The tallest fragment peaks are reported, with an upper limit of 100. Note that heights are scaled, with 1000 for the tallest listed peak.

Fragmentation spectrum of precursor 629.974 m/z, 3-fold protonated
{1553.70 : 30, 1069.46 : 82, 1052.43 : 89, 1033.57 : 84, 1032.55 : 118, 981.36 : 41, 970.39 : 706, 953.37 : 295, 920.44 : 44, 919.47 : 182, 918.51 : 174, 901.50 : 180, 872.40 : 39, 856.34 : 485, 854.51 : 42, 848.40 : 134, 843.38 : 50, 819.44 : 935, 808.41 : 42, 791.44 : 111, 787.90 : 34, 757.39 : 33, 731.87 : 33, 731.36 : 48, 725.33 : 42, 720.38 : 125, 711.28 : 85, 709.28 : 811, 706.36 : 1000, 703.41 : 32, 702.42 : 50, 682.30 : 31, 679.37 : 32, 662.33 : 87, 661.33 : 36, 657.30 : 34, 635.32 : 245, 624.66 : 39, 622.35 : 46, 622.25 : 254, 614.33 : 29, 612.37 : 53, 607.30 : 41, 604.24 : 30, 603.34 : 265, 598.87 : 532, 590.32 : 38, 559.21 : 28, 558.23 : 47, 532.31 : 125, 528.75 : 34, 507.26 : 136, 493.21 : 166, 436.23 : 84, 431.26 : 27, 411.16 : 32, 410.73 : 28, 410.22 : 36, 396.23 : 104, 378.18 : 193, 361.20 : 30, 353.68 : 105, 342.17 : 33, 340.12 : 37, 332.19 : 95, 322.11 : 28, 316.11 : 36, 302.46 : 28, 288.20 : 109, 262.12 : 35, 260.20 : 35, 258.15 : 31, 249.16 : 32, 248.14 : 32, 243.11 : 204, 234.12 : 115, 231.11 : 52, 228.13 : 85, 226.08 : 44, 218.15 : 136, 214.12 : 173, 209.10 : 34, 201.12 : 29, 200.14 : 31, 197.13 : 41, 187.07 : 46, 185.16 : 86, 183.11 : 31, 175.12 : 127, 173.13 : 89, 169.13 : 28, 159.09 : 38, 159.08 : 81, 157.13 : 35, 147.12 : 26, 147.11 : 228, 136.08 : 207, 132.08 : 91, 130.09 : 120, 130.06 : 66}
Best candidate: VQAHAGAALVNFSEDC[Carbamidomethyl]AK (99%)
Formula: C80H126N24O27S | Calculated mass: 1886.8945 Da | Organism: Nasonia vitripennis
Ion assignments: b8 706.36; b9 819.44; y6 709.28; y8 970.39; y7 856.34; y8-17 953.37; y5 622.25; b7 635.32; y1 147.11; y3 378.18; b10 918.51; int VN 214.12; y4 493.21; b5 507.26; y2 218.15; y1-17 130.09; b11 1032.55; int NF-28 234.12; a9 791.44; b8^2+ 353.68; y9-17 1052.43; b2 228.13; b4 436.23; y9 1069.46; b12^2+ 590.32; b9^2+ 410.22; int NF 262.12; int AH 209.10; a2 200.14; y5-18 604.24; y2-17 201.12

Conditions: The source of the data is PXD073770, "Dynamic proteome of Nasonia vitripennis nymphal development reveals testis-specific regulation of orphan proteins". The sample comes from Nasonia vitripennis. The proteins were cleaved with trypsin. The data come from Q Exactive HF.